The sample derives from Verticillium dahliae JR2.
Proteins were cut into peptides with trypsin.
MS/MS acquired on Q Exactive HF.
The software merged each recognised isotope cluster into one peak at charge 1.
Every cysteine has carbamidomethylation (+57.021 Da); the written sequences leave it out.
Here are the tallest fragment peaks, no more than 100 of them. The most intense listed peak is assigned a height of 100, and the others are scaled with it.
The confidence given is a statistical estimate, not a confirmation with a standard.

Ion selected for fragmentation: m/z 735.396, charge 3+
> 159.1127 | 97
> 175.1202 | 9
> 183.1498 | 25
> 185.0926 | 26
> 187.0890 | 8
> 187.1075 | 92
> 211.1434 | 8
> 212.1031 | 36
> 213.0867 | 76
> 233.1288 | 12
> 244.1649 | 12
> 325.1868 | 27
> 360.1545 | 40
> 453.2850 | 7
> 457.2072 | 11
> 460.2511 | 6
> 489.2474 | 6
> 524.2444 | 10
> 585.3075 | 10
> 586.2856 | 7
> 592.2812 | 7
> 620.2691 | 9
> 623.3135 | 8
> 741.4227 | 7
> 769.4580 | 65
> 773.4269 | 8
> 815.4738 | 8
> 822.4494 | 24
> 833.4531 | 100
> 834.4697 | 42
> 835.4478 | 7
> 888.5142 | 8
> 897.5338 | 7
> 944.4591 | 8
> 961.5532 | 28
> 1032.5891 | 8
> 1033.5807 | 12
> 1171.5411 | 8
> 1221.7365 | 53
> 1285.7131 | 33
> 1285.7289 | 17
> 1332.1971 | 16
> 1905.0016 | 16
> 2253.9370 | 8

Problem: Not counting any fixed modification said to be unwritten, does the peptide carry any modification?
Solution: Modified: yes (oxidation on M17).

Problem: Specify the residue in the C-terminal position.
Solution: It is arginine (R).

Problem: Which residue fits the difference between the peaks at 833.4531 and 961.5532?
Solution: Gap of 128.1001 observed, consistent with residue mass 128.0950 for lysine (K).

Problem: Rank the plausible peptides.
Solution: SVLPDFPYPNIKPLVTM(+15.99)TR [99%]

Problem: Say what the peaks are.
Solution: 175.1202 y1, 212.1031 y3++, 524.2444 y4, 623.3135 y5, 833.4531 y7, 961.5532 y8, 1285.7289 y11, 773.4269 y13++, 1905.0016 y16, 187.1075 b2, 460.2511 y4-CH4SO, 769.4580 y7-CH4SO, 1221.7365 y11-CH4SO, 741.4227 y13-CH4SO++, 159.1127 a2, 183.1498 internal LP-CO, 185.0926 internal PD-CO, 211.1434 internal LP, 213.0867 internal PD, 325.1868 internal PNI, 360.1545 internal PDF, 453.2850 internal PNIK, 457.2072 internal PDFP, 620.2691 internal PDFPY

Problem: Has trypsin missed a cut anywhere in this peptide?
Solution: None.